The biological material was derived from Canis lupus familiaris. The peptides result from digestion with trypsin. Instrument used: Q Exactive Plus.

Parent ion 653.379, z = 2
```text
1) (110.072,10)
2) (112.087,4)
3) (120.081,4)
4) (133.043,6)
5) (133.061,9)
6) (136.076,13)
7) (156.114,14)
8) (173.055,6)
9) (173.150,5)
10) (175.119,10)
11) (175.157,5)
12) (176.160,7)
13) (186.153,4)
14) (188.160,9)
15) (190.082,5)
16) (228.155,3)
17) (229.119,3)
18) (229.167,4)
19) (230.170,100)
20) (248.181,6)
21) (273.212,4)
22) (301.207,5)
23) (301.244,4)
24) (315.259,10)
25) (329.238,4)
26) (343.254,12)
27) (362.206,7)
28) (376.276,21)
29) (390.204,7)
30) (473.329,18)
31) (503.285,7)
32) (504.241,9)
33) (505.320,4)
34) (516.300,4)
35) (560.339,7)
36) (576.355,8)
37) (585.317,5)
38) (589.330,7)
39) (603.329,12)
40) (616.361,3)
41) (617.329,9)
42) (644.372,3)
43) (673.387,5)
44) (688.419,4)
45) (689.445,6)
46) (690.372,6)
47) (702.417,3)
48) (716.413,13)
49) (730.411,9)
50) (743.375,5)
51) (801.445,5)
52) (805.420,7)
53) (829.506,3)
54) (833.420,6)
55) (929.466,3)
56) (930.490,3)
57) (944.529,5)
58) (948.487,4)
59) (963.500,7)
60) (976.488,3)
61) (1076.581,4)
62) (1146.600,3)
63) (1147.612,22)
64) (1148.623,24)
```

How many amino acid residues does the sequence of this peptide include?
Residue count: 7.

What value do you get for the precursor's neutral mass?
1304.743 Da. Working: subtract the proton mass 1.00728 from the m/z, then multiply by 2.

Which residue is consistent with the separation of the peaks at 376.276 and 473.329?
Gap: 97.053 | Match: proline (P) | Residue mass: 97.053

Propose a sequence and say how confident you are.
[TMT6plex]-IC[Carbamidomethyl]LGC[Carbamidomethyl]PK[TMT6plex] (confidence 99%)

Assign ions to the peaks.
{"133.043": "imm C(cam)", "230.170": "whole tag", "315.259": "a1", "343.254": "b1", "376.276": "y1", "473.329": "y2", "503.285": "b2", "616.361": "b3", "644.372": "precursor-H2O²⁺", "673.387": "b4", "690.372": "y4", "833.420": "b5", "930.490": "b6", "963.500": "y6"}
Likely co-fragmented peptide: [TMT6plex]-C[Carbamidomethyl]NLLAEK[TMT6plex]/2 at m/z 653.39, with b2 504.241, y2 505.320, y3 576.355, b3 617.329, b4 730.411, b5 801.445